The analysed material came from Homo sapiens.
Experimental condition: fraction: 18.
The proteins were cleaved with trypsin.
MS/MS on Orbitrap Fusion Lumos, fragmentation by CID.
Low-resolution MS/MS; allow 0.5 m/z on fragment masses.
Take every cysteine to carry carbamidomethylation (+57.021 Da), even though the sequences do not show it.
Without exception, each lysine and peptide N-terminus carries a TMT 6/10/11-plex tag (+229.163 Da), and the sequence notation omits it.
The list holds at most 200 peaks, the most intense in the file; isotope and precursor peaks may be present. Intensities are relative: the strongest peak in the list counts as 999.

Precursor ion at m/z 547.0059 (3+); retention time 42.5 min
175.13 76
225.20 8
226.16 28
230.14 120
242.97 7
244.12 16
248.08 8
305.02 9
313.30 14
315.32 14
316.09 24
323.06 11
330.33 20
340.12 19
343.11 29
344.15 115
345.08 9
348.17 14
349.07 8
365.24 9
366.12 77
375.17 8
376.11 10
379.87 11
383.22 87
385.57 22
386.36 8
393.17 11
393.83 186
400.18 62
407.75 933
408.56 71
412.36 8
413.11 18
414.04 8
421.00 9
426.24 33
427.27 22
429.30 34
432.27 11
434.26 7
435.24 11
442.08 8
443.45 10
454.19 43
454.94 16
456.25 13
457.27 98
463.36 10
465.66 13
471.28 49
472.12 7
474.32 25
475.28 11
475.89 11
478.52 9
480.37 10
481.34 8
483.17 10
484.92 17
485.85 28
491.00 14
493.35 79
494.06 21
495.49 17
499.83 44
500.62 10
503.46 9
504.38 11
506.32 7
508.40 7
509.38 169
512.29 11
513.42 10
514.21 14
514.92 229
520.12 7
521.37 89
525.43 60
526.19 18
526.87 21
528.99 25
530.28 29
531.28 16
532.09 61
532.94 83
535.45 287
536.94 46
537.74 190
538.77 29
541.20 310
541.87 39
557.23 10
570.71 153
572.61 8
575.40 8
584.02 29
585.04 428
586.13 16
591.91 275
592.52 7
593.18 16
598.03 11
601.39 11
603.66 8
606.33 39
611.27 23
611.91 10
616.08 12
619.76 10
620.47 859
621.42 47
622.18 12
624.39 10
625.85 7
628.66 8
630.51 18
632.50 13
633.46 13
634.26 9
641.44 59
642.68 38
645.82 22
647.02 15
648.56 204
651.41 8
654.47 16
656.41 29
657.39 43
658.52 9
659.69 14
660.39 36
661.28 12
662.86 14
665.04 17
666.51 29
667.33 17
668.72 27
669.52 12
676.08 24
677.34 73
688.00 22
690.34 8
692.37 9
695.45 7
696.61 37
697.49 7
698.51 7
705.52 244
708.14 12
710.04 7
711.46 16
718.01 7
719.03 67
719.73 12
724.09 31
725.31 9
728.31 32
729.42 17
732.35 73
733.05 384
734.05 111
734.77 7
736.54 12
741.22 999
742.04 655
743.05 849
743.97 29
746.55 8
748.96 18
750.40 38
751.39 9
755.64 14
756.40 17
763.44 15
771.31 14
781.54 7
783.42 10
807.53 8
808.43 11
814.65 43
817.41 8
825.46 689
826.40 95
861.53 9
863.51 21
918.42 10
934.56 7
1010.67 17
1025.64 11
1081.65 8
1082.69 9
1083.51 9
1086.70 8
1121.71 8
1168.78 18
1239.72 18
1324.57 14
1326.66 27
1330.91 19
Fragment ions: y1 +R 175.13; y3 +PQ 400.18; y4 +A 471.28; y6 +AV 641.44; y7 +S 728.31; y8 +P 825.46; y9^2 +K 591.91; y10^2 +L 648.56; b1 +N 344.15; b2 +L 457.27; b3 +K 814.65; b3^2 407.75; b5^2 +PS 499.83; b6^2 +A 535.45; b7^2 +V 585.04; b8^2 +A 620.47; b10^2 +PQ 733.05; y3-17 383.22; y4-17 454.19; a2 429.30; precursor-18^3 541.20; y4 isotope 472.12; y7 isotope 729.42; y8 isotope 826.40
Possible identities:
- NLKPSAVAPQR, confident
Chemical formula: C67[13C]8H129N19[15N]2O19
Theoretical neutral mass: 1637.9983 Da
Precursor mass error: -1.5 ppm
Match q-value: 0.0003
Protein: Exportin-6 (XPO6, Q96QU8)
Protein positions: 764-774
Species: Homo sapiens
Order taken from the database: P9-Q10